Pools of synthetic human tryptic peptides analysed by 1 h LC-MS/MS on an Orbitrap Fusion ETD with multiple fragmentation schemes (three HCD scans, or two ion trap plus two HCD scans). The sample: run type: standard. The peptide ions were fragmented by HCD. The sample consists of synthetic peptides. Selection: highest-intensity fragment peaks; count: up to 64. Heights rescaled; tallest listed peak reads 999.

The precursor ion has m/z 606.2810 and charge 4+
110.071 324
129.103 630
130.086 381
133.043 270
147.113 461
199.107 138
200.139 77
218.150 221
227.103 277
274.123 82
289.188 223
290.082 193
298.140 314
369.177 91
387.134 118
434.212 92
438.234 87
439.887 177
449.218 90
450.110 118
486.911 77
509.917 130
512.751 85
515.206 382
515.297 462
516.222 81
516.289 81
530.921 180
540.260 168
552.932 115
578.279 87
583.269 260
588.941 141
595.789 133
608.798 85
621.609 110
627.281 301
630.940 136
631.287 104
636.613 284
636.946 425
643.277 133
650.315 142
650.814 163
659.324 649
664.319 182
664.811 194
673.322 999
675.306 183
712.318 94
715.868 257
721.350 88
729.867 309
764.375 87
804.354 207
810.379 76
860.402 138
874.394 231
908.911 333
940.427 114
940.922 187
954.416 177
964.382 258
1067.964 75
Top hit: ENRDQPQRPSHLC[Carbamidomethyl]EC[Carbamidomethyl]PEAAK
Reliability: 99%
Alternative assignments: none
Modifications: carbamidomethylation on C13 and carbamidomethylation on C15
Molecular formula: C97H156N34O35S2
Precursor error: +1.5 ppm
Cleavages seen: 10 of 19
Measured neutral mass: 2421.095 Da
Peak annotations:
* 673.32 = b11 2+
* 129.10 = y1-H2O
* 147.11 = y1
* 636.95 = b15 3+ isotope
* 130.09 = y1-NH3
* 110.07 = imm. H
* 298.14 = int PEA
* 729.87 = b12 2+
* 636.61 = b15 3+
* 227.10 = int PE
* 133.04 = imm. C(cam)
* 583.27 = b14 3+
* 964.38 = y8
* 874.39 = b14 2+
* 289.19 = y3
* 218.15 = y2
* 804.35 = y7
* 664.81 = b11-NH3 2+
* 290.08 = int C[Carbamidomethyl]E
* 675.31 = y6
* 664.32 = b11-H2O 2+
* 954.42 = b15 2+
* 540.26 = b13 3+
* 199.11 = int PE-CO
* 595.79 = b10-H2O 2+
* 643.28 = b5
* 450.11 = int C[Carbamidomethyl]EC[Carbamidomethyl]
* 387.13 = int EC[Carbamidomethyl]P
* 369.18 = int PEAA
* 449.22 = b11 3+
* 721.35 = b12-NH3 2+
* 512.75 = b8 2+
* 274.12 = int LC[Carbamidomethyl]
* 486.91 = b12 3+
* 200.14 = y2-H2O